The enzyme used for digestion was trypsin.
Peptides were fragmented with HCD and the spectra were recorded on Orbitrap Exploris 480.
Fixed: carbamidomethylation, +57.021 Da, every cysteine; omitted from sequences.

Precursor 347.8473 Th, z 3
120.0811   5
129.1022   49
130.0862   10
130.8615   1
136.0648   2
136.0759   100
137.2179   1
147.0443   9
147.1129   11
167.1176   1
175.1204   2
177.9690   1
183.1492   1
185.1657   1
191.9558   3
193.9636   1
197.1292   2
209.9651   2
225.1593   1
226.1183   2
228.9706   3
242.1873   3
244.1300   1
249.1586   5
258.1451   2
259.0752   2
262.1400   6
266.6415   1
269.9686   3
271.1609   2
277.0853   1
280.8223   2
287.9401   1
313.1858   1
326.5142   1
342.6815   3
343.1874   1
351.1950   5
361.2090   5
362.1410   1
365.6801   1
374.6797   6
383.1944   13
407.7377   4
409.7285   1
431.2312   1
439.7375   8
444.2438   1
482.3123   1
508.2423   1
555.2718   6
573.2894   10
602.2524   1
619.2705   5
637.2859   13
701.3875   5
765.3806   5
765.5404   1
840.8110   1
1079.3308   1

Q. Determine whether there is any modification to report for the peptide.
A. Yes. The peptide carries the following: oxidation on M5.

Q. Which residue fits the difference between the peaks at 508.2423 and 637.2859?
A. gap=129.0436; residue=glutamate (E); residue mass=129.0426

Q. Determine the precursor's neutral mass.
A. 1040.520 Da [(m/z − 1.00728) × 3].

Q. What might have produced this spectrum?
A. YLKEM(ox)VDK - very strong, 99%

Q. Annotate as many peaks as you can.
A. 129.1022 y(1)-H2O | 130.0862 y(1)-NH3 | 136.0759 imm. Y | 147.1129 y(1) | 242.1873 LK internal | 244.1300 y(2)-H2O | 249.1586 a(2) | 258.1451 KE internal | 259.0752 EM(ox)-H2O internal | 262.1400 y(2) | 277.0853 EM(ox) internal | 326.5142 precursor-CH4SO^3 | 351.1950 y(6)-CH4SO^2 | 361.2090 y(3) | 362.1410 M(ox)VD internal | 374.6797 y(6)-NH3^2 | 383.1944 y(6)^2 | 407.7377 y(7)-CH4SO^2 | 439.7375 y(7)^2 | 444.2438 y(4)-CH4SO | 508.2423 y(4) | 573.2894 y(5)-CH4SO | 619.2705 y(5)-H2O | 637.2859 y(5) | 701.3875 y(6)-CH4SO | 765.3806 y(6)

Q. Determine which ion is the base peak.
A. It is imm. Y at m/z 136.0759: the immonium ion of tyrosine.

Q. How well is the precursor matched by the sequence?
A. The calculated m/z equals 347.8477; accordingly, the error equals -1.1 ppm.

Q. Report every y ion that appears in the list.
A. y1, y2, y3, y4, y5, y6 and y7.